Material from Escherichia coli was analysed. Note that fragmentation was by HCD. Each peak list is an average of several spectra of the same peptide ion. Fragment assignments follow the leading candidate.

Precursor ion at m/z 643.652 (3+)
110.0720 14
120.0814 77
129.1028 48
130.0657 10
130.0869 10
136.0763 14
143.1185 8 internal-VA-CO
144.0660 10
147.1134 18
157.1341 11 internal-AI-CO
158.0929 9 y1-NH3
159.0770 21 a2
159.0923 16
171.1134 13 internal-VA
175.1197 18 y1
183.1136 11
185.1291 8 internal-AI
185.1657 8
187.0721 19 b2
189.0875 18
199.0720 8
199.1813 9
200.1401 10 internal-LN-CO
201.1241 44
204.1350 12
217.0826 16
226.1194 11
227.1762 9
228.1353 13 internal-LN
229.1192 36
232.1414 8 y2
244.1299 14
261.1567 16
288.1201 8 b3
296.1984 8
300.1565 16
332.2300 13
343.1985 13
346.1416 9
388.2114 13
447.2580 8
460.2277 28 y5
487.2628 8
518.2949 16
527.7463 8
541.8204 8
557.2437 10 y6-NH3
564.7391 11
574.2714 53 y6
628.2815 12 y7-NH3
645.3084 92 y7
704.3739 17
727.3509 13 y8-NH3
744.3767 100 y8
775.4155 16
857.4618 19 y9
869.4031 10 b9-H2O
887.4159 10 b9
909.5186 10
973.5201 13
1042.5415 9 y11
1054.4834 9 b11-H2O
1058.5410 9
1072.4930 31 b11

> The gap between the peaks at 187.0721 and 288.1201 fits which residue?
The peaks are 101.0480 apart, matching threonine (T) with residue mass 101.0477.

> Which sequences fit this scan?
DATGAQETLNAIVANGGNGR
Match confidence: 99%
Alternative assignments: none close